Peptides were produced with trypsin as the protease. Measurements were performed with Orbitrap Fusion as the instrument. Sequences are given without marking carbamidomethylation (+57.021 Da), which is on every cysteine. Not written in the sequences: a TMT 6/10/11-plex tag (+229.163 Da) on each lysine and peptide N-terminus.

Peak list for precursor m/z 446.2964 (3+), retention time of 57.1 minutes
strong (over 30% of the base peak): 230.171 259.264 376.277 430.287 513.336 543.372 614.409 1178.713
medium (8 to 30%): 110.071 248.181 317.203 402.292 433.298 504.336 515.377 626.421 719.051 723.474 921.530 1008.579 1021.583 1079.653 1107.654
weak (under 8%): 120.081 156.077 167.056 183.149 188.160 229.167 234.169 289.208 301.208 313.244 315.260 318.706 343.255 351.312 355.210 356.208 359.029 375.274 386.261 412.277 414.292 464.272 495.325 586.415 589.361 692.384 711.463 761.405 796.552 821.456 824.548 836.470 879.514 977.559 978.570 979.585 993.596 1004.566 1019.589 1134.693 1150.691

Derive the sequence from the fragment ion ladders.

Precursor neutral mass is 1335.867 Da (m/z 446.2964, charge state 3+).

Start at 19.018 (water plus a proton) and follow the y series from the C-terminus:
y1 376.277: +357.259 = K(+229.16)
y2 513.336: +137.059 = H
y3 626.421: +113.085 = L/I
y4 723.474: +97.053 = P
From the final y ion to the whole peptide (MH+): 613.40 = an unresolved gap

We read the b series from the N-terminus, starting from a proton (1.007):
b1 317.203: +316.196 = S with the terminal +229.16
b2 430.287: +113.084 = L/I
b3 543.372: +113.085 = L/I
b4 614.409: +71.037 = A
b5 711.463: +97.054 = P
b6 824.548: +113.085 = L/I
Beyond the last b ion, up to the whole peptide (MH+, less water): 494.32 = a mass that would fit H + K(+229.16)

SLLAPLHK matches; calculated mass 1335.864 Da. These steps cannot tell L from I.

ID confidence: almost certain, 99%
Interpreted peaks:
110.071 imm(H)
230.171 tag ion
289.208 a1
317.203 b1
376.277 y1
402.292 a2
412.277 b2-H2O
430.287 b2
495.325 y2-H2O
513.336 y2
515.377 a3
543.372 b3
586.415 a4
614.409 b4
626.421 y3
711.463 b5
723.474 y4
796.552 a6
824.548 b6